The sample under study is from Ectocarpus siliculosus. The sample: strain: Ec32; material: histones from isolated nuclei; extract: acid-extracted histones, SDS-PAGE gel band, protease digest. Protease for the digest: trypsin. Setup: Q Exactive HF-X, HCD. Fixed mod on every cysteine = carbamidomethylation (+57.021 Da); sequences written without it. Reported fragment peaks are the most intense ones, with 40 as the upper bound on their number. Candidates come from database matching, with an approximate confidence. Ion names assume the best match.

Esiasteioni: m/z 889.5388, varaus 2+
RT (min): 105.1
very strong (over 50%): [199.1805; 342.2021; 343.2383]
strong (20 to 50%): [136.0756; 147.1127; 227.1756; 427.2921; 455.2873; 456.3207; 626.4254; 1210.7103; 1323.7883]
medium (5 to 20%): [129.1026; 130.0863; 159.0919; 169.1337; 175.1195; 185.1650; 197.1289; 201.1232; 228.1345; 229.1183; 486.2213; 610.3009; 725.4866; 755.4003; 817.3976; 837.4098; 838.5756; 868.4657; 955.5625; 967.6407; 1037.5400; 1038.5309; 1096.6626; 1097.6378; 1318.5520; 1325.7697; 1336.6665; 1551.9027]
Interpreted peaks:
147.1127	y1+ +K
343.2383	y3+ +PV
456.3207	y4+ +L
626.4254	y6+ +GL
725.4866	y7+ +V
838.5756	y8+ +L
1096.6626	y10+ +EE
1210.7103	y11+ +N
1323.7883	y12+ +L
1551.9027	y14+ +DI
227.1756	b2+ +II
342.2021	b3+ +D
455.2873	b4+ +I
129.1026	y1-H2O+
130.0863	y1-NH3+
199.1805	a2+
427.2921	a4+
169.1337	internal PV-CO
197.1289	internal PV
201.1232	internal ID-CO
228.1345	internal LN
229.1183	internal ID
486.2213	internal LNEE
Best match: IIDILNEELVGLLPVK
Assignment confidence: 99%
Alternative assignments: nothing close
Modifications: none; Mass error: +1.7 ppm; Intensity explained: 77%; Backbone bonds with an ion: 11 of 15; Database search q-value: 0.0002; Protein match: CbbX (cbbX, D1J7C8); Species: Ectocarpus siliculosus; Observed mass: 1777.063 Da